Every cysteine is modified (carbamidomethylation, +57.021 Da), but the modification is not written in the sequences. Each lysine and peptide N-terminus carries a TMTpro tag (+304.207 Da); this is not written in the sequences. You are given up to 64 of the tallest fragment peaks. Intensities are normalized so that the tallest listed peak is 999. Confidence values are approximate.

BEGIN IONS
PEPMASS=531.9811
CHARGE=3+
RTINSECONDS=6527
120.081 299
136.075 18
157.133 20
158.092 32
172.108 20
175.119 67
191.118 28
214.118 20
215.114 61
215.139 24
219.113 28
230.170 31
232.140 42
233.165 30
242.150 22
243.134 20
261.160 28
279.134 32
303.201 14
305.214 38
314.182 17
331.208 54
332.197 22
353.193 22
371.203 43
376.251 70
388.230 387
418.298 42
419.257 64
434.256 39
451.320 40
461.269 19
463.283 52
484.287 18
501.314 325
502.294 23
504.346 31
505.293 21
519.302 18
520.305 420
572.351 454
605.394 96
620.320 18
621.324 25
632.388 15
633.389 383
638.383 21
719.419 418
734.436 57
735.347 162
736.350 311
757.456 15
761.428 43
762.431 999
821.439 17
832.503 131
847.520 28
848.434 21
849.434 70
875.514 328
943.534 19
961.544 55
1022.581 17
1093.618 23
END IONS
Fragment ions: 762.431 -> b5, 572.351 -> y6, 520.305 -> b3, 719.419 -> y7, 388.230 -> y4, 633.389 -> b4, 875.514 -> b6, 501.314 -> y5, 120.081 -> imm F, 832.503 -> y8, 605.394 -> a4, 376.251 -> b1, 175.119 -> y1, 215.114 -> y2-17, 734.436 -> a5, 961.544 -> y9, 331.208 -> y3, 463.283 -> b2, 371.203 -> y4-17, 232.140 -> y2, 305.214 -> intact tag, 158.092 -> y1-17, 233.165 -> internal LF-28, 219.113 -> internal FA, 261.160 -> internal LF, 847.520 -> a6, 191.118 -> internal FA-28, 215.139 -> internal IE-28, 502.294 -> b3-18, 1093.618 -> b8, 332.197 -> internal LFA, 242.150 -> internal AIG, 214.118 -> internal GVG, 243.134 -> internal IE, 943.534 -> y9-18, 484.287 -> y5-17, 1022.581 -> b7, 314.182 -> y3-17
Peptide matches: {"ASGIELFAIGVGR": "very high"}
Modifications: only the fixed ones | Precursor mass error: +0.2 ppm | Backbone bonds with an ion: 12 of 12 | Protein match: Matrilin-1 (Matn1, P51942) | Residues whose order the peaks leave open: none

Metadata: Material from Mus musculus was analysed. Experimental condition: material: chondrocytes; extract: total protein (unenriched); fraction: 03. Digestion protease: trypsin. The experiment used Orbitrap Fusion Lumos as its mass spectrometer.